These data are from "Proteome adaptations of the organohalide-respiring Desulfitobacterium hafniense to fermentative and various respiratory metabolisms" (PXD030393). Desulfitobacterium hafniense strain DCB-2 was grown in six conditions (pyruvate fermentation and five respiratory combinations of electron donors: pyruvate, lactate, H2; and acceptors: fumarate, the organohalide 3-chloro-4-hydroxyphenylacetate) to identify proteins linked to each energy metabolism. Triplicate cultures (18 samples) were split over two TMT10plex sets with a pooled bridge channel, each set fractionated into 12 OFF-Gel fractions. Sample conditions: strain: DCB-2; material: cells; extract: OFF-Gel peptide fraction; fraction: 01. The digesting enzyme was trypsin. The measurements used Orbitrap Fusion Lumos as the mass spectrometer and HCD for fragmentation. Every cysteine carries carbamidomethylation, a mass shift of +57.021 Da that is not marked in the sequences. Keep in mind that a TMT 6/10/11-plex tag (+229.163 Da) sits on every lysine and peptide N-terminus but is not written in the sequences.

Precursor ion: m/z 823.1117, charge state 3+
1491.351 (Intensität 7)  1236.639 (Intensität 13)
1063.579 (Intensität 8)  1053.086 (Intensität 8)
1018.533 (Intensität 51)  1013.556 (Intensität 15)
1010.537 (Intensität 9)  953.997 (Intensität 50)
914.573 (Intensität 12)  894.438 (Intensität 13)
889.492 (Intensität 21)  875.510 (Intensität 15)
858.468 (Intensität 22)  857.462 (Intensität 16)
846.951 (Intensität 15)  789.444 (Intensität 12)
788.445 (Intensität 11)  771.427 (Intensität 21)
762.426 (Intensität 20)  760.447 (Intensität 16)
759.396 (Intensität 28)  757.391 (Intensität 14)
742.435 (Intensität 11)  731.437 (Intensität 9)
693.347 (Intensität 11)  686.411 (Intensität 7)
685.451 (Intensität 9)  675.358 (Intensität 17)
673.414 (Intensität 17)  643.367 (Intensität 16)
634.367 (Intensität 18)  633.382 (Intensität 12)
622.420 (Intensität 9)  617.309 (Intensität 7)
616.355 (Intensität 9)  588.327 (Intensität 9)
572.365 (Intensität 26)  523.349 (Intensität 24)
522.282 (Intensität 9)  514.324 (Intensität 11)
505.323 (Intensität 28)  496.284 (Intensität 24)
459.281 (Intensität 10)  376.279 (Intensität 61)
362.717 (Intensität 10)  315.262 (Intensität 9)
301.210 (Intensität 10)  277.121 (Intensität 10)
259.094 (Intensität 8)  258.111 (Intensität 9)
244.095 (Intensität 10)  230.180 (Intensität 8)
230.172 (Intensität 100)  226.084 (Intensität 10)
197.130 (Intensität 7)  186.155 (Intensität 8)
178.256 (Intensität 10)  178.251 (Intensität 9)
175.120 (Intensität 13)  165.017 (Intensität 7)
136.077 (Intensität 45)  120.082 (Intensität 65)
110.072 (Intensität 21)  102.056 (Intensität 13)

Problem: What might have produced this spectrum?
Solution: ATGLTSEEFANELLQEEK
Probability: 0.99

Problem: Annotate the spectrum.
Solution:
- y1+, 376.279
- y2+, 505.323
- y3+, 634.367
- y4+, 762.426
- y5+, 875.510
- b1+, 301.210
- b3+, 459.281
- b4+, 572.365
- b5+, 673.414
- b6+, 760.447
- b7+, 889.492
- b8+, 1018.533
- b10+, 1236.639
- y3-H2O+, 616.355
- b6-H2O+, 742.435
- Imm-E, 102.056
- Imm-F, 120.082
- intact tag, 230.172